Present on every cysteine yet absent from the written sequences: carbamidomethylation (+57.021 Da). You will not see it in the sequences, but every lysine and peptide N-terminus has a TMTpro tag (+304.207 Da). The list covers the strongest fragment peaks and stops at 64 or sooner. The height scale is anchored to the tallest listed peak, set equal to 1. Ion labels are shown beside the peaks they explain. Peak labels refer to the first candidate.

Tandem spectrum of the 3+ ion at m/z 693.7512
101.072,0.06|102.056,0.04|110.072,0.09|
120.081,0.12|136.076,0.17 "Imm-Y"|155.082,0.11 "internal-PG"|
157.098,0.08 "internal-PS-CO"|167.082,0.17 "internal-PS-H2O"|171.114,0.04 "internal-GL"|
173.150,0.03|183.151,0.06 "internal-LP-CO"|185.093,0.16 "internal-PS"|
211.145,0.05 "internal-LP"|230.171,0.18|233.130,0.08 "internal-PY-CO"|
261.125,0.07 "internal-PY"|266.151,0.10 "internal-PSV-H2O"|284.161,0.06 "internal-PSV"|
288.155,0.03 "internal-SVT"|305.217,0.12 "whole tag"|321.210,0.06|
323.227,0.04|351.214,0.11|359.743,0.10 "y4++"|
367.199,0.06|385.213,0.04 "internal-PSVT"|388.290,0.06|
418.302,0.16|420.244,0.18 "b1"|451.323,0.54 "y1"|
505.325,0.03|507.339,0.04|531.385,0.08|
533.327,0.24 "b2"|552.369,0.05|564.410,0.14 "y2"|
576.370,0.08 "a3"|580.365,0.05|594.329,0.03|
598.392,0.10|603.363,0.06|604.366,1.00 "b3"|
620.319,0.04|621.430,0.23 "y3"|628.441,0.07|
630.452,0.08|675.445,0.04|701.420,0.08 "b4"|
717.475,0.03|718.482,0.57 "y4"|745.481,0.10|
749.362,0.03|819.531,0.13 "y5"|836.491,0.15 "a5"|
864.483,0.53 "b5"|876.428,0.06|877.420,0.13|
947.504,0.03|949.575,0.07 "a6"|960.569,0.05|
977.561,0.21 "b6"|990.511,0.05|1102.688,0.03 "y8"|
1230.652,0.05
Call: DLAPYLPSVTPGLK (confident, 99%)
Modified residues: only the fixed ones | Formula: C85[13C]14H161N17[15N]4O26 | Calculated mass: 2078.2273 Da | Error: +2.2 ppm | Bonds covered: 11 of 13 | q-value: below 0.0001 | Source protein: Stalled ribosome sensor GCN1 (Gcn1, E9PVA8) | Location: 1650-1663 | Protein's organism: Mus musculus | Precursor neutral mass: 2078.232 Da

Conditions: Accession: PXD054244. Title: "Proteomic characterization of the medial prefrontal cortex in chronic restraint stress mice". Sample species: Mus musculus. Sample conditions: material: medial prefrontal cortex. Protease: trypsin. Instrument for these spectra: Orbitrap Fusion Lumos.